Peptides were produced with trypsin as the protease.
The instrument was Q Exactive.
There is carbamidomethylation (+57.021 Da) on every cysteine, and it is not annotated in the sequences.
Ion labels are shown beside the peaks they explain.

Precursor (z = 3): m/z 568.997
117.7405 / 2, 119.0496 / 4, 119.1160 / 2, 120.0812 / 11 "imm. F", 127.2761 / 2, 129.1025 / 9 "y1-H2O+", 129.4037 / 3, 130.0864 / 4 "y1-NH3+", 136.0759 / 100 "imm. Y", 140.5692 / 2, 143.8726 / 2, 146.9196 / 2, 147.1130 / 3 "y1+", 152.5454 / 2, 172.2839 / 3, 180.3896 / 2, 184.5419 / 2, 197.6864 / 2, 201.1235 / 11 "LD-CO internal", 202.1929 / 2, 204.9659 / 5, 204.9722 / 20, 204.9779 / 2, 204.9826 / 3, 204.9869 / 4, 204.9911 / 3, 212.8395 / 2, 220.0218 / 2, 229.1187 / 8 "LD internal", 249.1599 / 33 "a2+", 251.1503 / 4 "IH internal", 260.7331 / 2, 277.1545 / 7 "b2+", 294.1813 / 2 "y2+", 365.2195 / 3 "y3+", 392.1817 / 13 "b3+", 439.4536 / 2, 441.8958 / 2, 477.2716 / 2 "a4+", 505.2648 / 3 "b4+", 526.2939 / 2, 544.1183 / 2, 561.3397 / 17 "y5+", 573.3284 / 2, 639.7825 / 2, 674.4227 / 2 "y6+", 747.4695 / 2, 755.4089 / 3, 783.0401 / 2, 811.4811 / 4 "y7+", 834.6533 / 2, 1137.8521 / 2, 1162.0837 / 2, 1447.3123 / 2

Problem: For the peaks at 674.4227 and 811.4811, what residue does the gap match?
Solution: The two peaks differ by 137.0584; this matches histidine (H), residue mass 137.0589.

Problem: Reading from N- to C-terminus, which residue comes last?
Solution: K = lysine.

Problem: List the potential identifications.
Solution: YLDLYLIHIPVAFK (almost certain)

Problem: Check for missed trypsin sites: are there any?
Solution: Count: 0.

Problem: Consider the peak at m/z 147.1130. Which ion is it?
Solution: The peak at m/z 147.1130 is y1+: the last residue (K), charge 1+.

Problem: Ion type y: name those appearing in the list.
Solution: y1, y2, y3, y5, y6 and y7.

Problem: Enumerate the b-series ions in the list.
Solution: b2, b3 and b4.